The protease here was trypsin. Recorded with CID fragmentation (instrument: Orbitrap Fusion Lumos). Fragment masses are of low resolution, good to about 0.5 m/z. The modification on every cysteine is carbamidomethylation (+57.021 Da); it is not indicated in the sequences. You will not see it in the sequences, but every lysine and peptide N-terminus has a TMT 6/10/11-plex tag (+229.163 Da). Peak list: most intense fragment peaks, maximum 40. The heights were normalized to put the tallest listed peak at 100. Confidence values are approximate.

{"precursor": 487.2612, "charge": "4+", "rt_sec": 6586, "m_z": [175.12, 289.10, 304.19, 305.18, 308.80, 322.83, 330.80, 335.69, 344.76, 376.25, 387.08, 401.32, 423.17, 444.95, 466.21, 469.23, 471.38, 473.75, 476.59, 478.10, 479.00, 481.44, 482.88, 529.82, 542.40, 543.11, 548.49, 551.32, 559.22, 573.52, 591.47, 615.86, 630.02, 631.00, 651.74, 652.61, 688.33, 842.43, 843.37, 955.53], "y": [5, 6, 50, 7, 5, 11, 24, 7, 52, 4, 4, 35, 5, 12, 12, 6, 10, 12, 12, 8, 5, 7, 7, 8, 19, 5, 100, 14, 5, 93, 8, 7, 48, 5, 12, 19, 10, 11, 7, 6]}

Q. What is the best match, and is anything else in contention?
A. GYTHLSAGELLRDER
Conf.: secure

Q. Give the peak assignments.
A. y_1 175.12, y_2 304.19, b_4^2+ or y_5^2+ 344.76, b_5^2+ or y_6^2+ 401.32, b_6^2+ 444.95, y_7^2+ or y_12^3+ 466.21, b_7-H2O^2+ 471.38, parent-H2O^4+ 482.88, y_9^2+ 529.82, b_13^3+ 548.49, b_3 551.32, y_10^2+ or b_9^2+ 573.52, b_14^3+ 591.47, y_11^2+ or b_10^2+ 630.02, y_5 or b_4 688.33

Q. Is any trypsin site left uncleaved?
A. The enzyme failed to cut after R12, giving a count of 1.

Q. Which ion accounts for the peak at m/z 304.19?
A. m/z 304.19 is assigned as y_2, that is, the last 2 residues (ER), charge 1+.

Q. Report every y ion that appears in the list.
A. y1, y2 and y9.